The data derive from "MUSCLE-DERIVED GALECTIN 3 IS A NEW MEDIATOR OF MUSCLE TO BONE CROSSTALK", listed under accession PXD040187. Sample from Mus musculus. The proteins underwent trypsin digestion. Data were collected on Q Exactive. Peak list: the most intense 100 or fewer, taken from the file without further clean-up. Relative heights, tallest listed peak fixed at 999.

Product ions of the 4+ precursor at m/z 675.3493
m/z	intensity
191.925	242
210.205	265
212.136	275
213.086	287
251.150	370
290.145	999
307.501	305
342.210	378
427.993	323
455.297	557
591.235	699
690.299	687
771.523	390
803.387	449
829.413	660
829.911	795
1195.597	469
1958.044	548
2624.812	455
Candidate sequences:
* GGKVLQEDTLPDLHTKYIVDADDR, good, 90%
Chemical formula: C117H188N32O41; Theoretical neutral mass: 2697.3610 Da; Cleavages seen: 8 of 23; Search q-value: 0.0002; From protein: Basigin (Bsg, P18572); Location: 174-197; Neutral mass: 2697.368 Da
Peak identities: 213.086 int(PD); 251.150 int(LH); 290.145 y2; 342.210 b4; 455.297 b5; 591.235 y5; 690.299 y6; 803.387 y7; 829.413 y14(2+); 829.911 y14(2+) iso1; 1195.597 y10